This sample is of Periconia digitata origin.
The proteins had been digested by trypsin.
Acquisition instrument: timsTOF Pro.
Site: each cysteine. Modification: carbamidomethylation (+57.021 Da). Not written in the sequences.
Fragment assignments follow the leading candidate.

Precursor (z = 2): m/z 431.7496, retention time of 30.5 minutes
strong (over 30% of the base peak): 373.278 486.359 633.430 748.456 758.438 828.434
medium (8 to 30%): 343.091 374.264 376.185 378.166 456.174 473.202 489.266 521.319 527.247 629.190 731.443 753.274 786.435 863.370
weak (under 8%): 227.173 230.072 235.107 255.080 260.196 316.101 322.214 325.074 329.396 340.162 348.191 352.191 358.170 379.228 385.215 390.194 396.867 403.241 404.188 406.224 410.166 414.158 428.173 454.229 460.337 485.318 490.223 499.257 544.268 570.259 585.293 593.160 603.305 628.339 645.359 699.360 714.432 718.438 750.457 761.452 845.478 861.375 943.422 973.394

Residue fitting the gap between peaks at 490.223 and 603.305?
Here the gap is 113.082, a match for leucine or isoleucine (L/I) with its residue mass of 113.084.

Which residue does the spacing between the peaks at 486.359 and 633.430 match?
The distance between the peaks is 147.071, which fits the residue mass of phenylalanine (F), 147.068.

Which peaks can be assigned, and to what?
633.430 y5, 748.456 y6, 486.359 y4, 373.278 y3, 489.266 int(DFLL), 731.443 y6-NH3, 376.185 int(DFL), 473.202 b4-NH3, 230.072 b2, 585.293 b5-H2O, 603.305 b5, 260.196 y2, 699.360 b6-NH3, 490.223 b4, 227.173 int(LL)

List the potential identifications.
NDFLLIK 98%

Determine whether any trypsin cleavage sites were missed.
Missed sites: 0.